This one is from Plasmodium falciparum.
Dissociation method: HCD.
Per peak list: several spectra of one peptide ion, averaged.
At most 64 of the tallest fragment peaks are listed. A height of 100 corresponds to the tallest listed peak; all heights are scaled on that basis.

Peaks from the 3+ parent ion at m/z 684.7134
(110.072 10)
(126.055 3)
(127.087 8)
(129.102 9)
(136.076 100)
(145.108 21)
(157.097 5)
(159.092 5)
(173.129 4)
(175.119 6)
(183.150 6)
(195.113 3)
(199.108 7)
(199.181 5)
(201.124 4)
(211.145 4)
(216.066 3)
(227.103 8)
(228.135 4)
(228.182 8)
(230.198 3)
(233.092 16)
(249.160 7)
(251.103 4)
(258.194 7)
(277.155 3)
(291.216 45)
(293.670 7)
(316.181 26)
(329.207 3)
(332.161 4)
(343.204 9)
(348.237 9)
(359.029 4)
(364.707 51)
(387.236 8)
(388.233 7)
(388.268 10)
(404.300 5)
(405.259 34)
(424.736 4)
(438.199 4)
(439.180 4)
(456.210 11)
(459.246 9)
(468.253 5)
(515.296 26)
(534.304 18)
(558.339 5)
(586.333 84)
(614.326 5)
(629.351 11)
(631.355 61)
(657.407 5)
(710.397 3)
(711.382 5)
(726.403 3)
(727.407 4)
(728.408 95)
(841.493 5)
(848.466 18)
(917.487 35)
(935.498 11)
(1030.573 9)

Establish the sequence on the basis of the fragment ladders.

For the precursor at m/z 684.7134 in charge state 3+, the neutral mass is 2051.118 Da.

Reading from the C-terminal end, the y series starts at water plus a proton (19.018):
y1 291.216: +272.198 = K(+144.10)
y2 405.259: +114.043 = N
y3 534.304: +129.045 = E
y4 631.355: +97.051 = P
y5 728.408: +97.053 = P
y6 841.493: +113.085 = L/I
Going from the last y ion to the whole peptide (MH+): 1210.63 = residues left unassigned

We read the b series from the N-terminus, starting from a proton (1.007):
b1 258.194: +257.187 = L/I with the terminal +144.10
b2 387.236: +129.042 = E
b3 515.296: +128.060 = Q
b4 586.333: +71.037 = A
b6 848.466: +262.133 = a gap consistent with V + Y
b7 935.498: +87.032 = S

From b 935.498, y 841.493 and the neutral mass: 276.14 = a gap consistent with L/I + Y

These singly charged ions give only part of the sequence: [+144.1021]-LEQA(262.133 Da)S(276.14 Da)LPPENK[+144.1021]. L = Leu or Ile.

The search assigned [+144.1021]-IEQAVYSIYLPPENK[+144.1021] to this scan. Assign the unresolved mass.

VY accounts for the 262.133 gap (calc. 262.132).
IY accounts for the 276.14 gap (calc. 276.147).
Calculated mass 2051.118 Da; observed 2051.118 Da.

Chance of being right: 0.99
Fragment ions:
136.076	immonium Y
145.108	tag ion
173.129	int. SI-CO
183.150	int. LP-CO
195.113	int. PP
199.108	int. PE-CO
201.124	int. SI
211.145	int. LP
227.103	int. PE
230.198	a1
233.092	int. YS-H2O
249.160	int. IY-CO
251.103	int. YS
258.194	b1
277.155	int. IY
291.216	y1
316.181	y4^2
364.707	y5^2
387.236	b2
388.233	y2-NH3
405.259	y2
438.199	int. PPEN
515.296	b3
534.304	y3
558.339	a4
586.333	b4
614.326	y4-NH3
631.355	y4
710.397	y5-H2O
711.382	y5-NH3
728.408	y5
841.493	y6
848.466	b6
917.487	b7-H2O
935.498	b7
1030.573	b8-H2O